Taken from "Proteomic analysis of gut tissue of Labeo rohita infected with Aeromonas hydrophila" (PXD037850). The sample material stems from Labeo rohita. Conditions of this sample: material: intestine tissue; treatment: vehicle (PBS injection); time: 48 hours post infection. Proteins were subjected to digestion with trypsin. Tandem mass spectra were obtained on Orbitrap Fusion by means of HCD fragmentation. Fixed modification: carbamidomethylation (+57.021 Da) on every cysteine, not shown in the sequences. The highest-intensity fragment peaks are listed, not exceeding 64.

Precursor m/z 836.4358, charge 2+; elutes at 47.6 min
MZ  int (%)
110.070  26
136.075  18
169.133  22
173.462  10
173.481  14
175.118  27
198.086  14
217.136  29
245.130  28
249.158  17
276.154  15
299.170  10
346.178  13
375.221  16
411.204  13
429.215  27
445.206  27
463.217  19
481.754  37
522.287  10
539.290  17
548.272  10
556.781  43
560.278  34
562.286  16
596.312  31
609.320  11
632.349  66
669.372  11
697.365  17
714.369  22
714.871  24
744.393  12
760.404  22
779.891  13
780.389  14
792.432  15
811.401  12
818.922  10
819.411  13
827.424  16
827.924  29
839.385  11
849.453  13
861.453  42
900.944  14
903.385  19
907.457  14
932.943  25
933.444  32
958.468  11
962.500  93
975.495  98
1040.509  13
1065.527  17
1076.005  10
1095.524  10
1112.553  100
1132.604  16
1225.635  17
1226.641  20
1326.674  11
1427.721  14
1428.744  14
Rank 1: LMTTLHNTQPNFVR
Confidence: 0.99
Modified residues: none
Elemental formula: C73H118N22O21S
Error: +0.5 ppm
Bond coverage: 10 of 13
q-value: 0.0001
Measured neutral mass: 1670.857 Da
Marked peaks: 1112.553 (y9); 975.495 (y8); 632.349 (y5); 556.781 (y9^2); 861.453 (y7); 560.278 (b10-18^2); 827.924 (prec-17^2); 217.136 (a2); 245.130 (b2); 175.118 (y1); 429.215 (b4-18); 110.070 (H immonium); 714.871 (y12^2 M+1); 714.369 (y12^2); 760.404 (y6); 1226.641 (y10 M+1); 697.365 (b6); 1225.635 (y10); 827.424 (prec-18^2); 780.389 (y13^2 M+1); 1427.721 (y12); 779.891 (y13^2); 346.178 (b3); 1040.509 (b9); 811.401 (b7); 1326.674 (y11); 958.468 (y8-17); 669.372 (a6); 548.272 (y9-17^2); 1095.524 (y9-17)